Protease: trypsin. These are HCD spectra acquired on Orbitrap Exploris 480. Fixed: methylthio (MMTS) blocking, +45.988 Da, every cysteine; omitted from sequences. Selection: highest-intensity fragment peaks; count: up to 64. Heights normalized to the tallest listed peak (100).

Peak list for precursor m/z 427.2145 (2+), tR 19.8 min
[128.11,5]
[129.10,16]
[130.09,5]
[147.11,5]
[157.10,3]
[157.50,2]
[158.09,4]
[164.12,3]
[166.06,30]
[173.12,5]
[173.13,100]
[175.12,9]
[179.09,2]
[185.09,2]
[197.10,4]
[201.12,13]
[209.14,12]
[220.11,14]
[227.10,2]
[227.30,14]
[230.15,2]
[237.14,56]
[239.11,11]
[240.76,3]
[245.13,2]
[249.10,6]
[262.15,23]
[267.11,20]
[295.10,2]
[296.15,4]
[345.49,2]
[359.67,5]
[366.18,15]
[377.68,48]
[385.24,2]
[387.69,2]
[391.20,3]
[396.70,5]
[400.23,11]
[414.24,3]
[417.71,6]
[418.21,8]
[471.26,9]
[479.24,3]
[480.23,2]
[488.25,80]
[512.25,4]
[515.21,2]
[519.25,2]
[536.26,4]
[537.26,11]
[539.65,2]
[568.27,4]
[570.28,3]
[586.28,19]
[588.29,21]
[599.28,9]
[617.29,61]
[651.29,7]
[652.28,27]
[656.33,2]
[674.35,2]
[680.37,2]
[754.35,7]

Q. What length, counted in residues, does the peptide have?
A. Residue count: 7.

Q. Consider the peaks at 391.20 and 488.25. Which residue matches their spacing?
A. It works out to 97.05, which fits proline (P) (residue mass 97.05).

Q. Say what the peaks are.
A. y1-NH3 at 158.09; y1 at 175.12; a2 at 209.14; int(EP) at 227.10; b2 at 237.14; int(HE-CO) at 239.11; y2-NH3 at 245.13; int(HE-H2O) at 249.10; y2 at 262.15; int(HE) at 267.11; b3 at 366.18; y6++ at 377.68; y3 at 391.20; precursor-H2O++ at 418.21; y4 at 488.25; y5-H2O at 599.28; y5 at 617.29; y6 at 754.35

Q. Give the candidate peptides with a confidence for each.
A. VHEPESR
P(correct): 0.90

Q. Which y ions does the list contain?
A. y1, y2, y3, y4, y5 and y6.